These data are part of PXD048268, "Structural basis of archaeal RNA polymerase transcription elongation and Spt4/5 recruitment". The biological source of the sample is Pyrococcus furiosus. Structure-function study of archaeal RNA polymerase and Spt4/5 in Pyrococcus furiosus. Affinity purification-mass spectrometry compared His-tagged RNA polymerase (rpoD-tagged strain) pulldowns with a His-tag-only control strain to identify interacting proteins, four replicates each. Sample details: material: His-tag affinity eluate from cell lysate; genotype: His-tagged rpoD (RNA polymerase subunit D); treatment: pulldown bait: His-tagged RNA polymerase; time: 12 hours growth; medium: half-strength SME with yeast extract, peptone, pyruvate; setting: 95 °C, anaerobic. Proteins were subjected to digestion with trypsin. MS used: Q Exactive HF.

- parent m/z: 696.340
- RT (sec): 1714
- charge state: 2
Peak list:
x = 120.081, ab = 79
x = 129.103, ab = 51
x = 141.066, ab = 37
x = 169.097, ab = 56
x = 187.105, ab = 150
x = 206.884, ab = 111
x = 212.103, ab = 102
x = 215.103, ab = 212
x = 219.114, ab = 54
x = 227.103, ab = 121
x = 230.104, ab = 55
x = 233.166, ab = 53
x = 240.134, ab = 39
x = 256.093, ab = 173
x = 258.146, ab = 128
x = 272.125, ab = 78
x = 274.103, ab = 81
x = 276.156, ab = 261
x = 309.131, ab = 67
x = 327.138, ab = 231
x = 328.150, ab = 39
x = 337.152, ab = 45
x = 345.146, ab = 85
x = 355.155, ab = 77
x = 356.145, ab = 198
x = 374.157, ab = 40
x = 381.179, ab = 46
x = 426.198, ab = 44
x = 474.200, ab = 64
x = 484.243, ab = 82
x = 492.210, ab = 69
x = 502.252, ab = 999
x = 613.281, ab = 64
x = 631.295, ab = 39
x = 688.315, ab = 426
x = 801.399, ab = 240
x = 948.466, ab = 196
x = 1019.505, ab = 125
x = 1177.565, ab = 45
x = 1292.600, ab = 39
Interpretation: VDGTAFIGEPEEK (99%)
Modifications: none; Elemental formula: C61H94N14O23; Calculated mass: 1390.6616 Da; Protein match: DNA-directed RNA polymerase subunit beta (PF1564, Q8U0M3); Location: 938-950; Order taken from the database: P10-E11, E12-K13
Interpreted peaks: 120.081 immonium F, 129.103 y_1-H2O, 187.105 a_2, 215.103 b_2, 219.114 internal AF, 227.103 internal EP, 256.093 internal DGT-H2O, 258.146 y_2-H2O, 272.125 b_3, 274.103 internal DGT, 276.156 y_2, 356.145 internal EPE, 426.198 b_5-H2O, 484.243 y_4-H2O, 502.252 y_4, 613.281 y_5-H2O, 631.295 y_5, 688.315 y_6, 801.399 y_7, 948.466 y_8, 1019.505 y_9, 1177.565 y_11, 1292.600 y_12